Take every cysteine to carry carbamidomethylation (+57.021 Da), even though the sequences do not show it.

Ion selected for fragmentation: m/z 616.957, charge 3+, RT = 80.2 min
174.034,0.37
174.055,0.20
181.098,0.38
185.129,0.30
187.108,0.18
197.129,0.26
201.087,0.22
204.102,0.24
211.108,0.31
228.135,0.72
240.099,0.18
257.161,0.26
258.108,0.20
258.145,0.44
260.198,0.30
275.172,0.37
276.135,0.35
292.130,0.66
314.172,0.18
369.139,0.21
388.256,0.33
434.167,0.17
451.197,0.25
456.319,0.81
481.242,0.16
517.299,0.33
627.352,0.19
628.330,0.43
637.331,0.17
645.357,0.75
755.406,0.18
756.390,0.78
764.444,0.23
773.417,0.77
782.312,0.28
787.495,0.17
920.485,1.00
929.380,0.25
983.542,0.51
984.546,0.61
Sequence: YQW(kyn)DQGFFQQEIQK 85%
Matched intensity: 54%; Backbone bonds with an ion: 8 of 13; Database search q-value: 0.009; Source protein: Photosystem II CP47 reaction center protein (psbB, P37255); Species: Chlamydomonas reinhardtii; Order not fixed by the main ion series: Y1-Q2, W3-G6, Q13-K14
Peak identities:
- 920.485: y7
- 756.390: y6-NH3
- 773.417: y6
- 645.357: y5
- 292.130: b2
- 258.145: y2-NH3
- 628.330: y5-NH3
- 275.172: y2
- 276.135: FQ internal
- 517.299: y4
- 388.256: y3
- 782.312: b6
- 257.161: y2-H2O
- 929.380: b7
- 258.108: QE internal
- 627.352: y5-H2O
- 755.406: y6-H2O
- 240.099: QE-H2O internal
- 434.167: QW(kyn)D internal

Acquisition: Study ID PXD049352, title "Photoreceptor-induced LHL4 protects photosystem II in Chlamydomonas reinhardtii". The sample was prepared from Chlamydomonas reinhardtii. Protease used: trypsin. Measured on Orbitrap Exploris 480.